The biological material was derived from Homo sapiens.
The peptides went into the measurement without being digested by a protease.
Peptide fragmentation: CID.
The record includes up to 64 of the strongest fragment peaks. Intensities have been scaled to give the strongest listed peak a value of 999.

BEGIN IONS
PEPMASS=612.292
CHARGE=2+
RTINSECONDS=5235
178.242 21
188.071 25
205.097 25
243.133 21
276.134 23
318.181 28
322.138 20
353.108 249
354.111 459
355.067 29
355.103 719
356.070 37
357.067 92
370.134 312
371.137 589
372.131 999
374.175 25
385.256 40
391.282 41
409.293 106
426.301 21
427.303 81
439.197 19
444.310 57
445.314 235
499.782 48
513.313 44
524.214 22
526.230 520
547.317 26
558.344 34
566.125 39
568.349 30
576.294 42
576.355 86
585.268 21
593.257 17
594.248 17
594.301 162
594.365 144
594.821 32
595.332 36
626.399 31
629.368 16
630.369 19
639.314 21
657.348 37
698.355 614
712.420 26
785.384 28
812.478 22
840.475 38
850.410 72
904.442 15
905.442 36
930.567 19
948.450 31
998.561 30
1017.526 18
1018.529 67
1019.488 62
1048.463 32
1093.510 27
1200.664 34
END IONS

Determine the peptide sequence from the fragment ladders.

Converting the precursor at m/z 612.292 (2+) to neutral mass gives 1222.569 Da.

Reading the y ions from the C-terminus, with water plus a proton (19.018) as the start:
y1 205.097: +186.079 = W
y2 276.134: +71.037 = A
y3 439.197: +163.063 = Y
y4 526.230: +87.033 = S
y5 639.314: +113.084 = L/I
y7 850.410: +211.096 = a gap, perhaps N + P
How far from the last y ion to MH+? 373.17 = an unresolved gap

b ladder from the N-terminus, baseline proton = 1.007:
b2 243.133: +242.126 = a gap, perhaps E + L/I, or K + N
b3 374.175: +131.042 = M
b5 585.268: +211.093 = a gap, perhaps N + P
b6 698.355: +113.087 = L/I
b7 785.384: +87.029 = S
b8 948.450: +163.066 = Y
b9 1019.488: +71.038 = A
Remainder from the last b ion to MH+ minus water: 186.08 = W

What the steps support is {242.126}M{211.093}LSYAW; they leave the rest open. I and L are not distinguished.

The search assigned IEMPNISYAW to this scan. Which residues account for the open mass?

Gap 242.126 -> IE (242.127)
Gap 211.093 -> PN (211.096)
Total: 1222.569 Da calculated, 1222.569 Da from the precursor.

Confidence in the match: 0.99
Assigned peaks: 205.097 is y1 +W | 276.134 is y2 +A | 439.197 is y3 +Y | 526.230 is y4 +S | 639.314 is y5 +I | 850.410 is y7 +PN | 243.133 is b2 +IE | 374.175 is b3 +M | 585.268 is b5 +PN | 698.355 is b6 +I | 785.384 is b7 +S | 948.450 is b8 +Y | 1019.488 is b9 +A | 322.138 is int(SYA)